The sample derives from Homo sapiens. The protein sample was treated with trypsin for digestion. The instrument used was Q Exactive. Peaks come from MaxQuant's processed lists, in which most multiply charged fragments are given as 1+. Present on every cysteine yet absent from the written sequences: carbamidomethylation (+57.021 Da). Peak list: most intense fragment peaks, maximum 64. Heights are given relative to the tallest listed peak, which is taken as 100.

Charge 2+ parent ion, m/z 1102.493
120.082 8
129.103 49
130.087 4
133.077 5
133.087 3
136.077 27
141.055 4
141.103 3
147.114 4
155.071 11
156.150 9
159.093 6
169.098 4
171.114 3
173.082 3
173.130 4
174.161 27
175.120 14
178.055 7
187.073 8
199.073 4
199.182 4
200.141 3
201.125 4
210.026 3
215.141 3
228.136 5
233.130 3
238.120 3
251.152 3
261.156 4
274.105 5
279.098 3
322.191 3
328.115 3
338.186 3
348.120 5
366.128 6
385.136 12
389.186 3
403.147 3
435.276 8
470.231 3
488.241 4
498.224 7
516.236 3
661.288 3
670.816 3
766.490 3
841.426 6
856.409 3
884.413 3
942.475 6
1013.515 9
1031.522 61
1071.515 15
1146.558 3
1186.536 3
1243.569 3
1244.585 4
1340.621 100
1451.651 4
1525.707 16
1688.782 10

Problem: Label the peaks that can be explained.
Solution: {"y1 +R": 175.120, "y2 +F": 322.191, "y3 +I": 435.276, "y6 +YQD": 841.426, "y7 +T": 942.475, "y8 +E": 1071.515, "y9 +D": 1186.536, "y10 +G": 1243.569, "y11 +P": 1340.621, "y11++": 670.816, "y13 +GQ": 1525.707, "y14 +Y": 1688.782, "b4": 403.147, "b5 +L": 516.236, "y12-NH3": 1451.651, "b2-H2O": 199.073, "b3-H2O": 328.115, "b4-H2O": 385.136, "b5-H2O": 498.224, "b6-H2O": 661.288, "a5": 488.241, "int GL": 171.114, "int EG": 187.073, "int SEG": 274.105, "F immonium": 120.082, "Y immonium": 136.077}

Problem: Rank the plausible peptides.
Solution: ESEGLYGQPGDETYQDIFR [confident]

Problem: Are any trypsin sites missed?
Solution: The peptide contains none.

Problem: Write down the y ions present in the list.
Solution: y1, y2, y3, y6, y7, y8, y9, y10, y11, y13 and y14.

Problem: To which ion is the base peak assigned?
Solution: m/z 1340.621 corresponds to y11, i.e. the last 11 residues (PGDETYQDIFR), charge 1+.

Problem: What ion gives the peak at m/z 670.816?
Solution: Peak m/z 670.816 -> y11++: the last 11 residues (PGDETYQDIFR), charge 2+.